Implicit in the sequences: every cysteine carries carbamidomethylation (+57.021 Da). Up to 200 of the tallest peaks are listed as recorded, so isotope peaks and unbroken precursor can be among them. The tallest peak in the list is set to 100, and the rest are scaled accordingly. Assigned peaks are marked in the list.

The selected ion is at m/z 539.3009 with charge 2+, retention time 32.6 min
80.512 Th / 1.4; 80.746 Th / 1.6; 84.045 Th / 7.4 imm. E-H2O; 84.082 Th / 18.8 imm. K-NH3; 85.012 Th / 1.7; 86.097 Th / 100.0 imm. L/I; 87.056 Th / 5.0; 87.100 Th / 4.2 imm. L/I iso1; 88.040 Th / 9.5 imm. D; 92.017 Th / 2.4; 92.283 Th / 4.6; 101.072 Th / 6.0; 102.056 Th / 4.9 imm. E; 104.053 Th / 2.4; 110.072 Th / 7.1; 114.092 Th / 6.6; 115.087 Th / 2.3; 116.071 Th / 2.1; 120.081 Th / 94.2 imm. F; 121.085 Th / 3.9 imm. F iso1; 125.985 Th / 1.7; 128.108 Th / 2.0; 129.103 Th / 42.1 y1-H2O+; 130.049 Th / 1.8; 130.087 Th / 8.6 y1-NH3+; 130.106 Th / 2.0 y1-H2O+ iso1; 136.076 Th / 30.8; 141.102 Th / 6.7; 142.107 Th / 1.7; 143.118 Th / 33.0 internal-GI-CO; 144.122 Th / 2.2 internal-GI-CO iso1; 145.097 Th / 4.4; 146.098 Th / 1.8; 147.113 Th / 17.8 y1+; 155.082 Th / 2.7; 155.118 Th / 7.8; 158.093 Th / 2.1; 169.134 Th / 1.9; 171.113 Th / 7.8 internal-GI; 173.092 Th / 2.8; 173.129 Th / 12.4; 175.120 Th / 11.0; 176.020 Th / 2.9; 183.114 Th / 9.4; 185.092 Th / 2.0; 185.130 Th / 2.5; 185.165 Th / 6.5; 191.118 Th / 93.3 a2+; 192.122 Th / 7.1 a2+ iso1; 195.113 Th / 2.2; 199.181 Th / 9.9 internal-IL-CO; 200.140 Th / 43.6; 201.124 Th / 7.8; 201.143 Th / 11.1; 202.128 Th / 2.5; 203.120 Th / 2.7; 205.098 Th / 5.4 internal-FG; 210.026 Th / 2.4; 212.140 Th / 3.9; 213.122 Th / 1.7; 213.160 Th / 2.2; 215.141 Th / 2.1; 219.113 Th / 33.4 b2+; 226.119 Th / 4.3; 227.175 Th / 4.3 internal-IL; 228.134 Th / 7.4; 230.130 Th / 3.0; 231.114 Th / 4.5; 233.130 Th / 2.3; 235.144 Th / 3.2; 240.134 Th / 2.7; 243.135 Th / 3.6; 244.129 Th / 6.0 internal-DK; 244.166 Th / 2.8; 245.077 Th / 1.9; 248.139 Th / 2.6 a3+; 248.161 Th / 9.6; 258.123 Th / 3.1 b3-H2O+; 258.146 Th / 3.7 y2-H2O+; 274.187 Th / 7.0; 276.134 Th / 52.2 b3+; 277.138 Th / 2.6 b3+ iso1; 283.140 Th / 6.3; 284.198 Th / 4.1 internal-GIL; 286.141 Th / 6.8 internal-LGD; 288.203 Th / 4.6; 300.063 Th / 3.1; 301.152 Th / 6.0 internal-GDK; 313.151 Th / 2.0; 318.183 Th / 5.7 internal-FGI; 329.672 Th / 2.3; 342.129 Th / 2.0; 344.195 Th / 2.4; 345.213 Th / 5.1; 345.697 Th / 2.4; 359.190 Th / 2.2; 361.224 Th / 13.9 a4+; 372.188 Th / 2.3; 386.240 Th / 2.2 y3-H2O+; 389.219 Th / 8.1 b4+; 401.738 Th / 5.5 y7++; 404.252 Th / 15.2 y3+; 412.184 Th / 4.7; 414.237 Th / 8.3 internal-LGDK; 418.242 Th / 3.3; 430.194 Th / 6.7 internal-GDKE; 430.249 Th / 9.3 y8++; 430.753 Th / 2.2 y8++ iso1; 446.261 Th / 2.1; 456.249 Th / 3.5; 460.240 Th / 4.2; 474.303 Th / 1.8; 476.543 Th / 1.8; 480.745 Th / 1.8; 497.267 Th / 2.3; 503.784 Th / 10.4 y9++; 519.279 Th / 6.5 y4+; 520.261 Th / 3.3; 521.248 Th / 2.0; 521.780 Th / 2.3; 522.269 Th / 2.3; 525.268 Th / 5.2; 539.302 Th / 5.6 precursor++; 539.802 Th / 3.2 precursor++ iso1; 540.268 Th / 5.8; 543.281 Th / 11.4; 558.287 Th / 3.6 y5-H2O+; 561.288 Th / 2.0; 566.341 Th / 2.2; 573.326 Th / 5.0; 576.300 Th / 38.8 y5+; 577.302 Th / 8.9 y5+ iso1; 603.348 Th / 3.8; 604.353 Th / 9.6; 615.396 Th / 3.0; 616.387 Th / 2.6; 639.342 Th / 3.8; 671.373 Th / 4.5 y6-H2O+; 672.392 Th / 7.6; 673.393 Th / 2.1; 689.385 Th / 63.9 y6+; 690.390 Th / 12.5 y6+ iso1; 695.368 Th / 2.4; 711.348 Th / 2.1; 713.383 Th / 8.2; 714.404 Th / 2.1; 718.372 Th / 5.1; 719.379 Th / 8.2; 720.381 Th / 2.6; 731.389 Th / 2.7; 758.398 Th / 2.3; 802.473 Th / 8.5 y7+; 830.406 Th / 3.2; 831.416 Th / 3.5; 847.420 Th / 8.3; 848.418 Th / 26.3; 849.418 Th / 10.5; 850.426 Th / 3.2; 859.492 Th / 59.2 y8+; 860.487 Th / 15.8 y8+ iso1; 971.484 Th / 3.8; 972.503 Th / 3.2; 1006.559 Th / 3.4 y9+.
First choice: AFGILGDKEK - 0.99
Modified residues: none; Formula: C49H80N12O15; Theoretical neutral mass: 1076.5866 Da; Explained intensity: 64%; Bonds covered: 8 of 9; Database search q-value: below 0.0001; Protein match: J domain-containing protein (FUG_LOCUS55185, A0A2H3G7M6); Position in protein: 97-106; Organism: Gibberella zeae

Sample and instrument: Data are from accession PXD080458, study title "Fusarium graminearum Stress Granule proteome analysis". Source organism: Fusarium graminearum. The sample: extract: stress granule-enriched fraction. The protease here was trypsin. The experiment used Q Exactive as its mass spectrometer.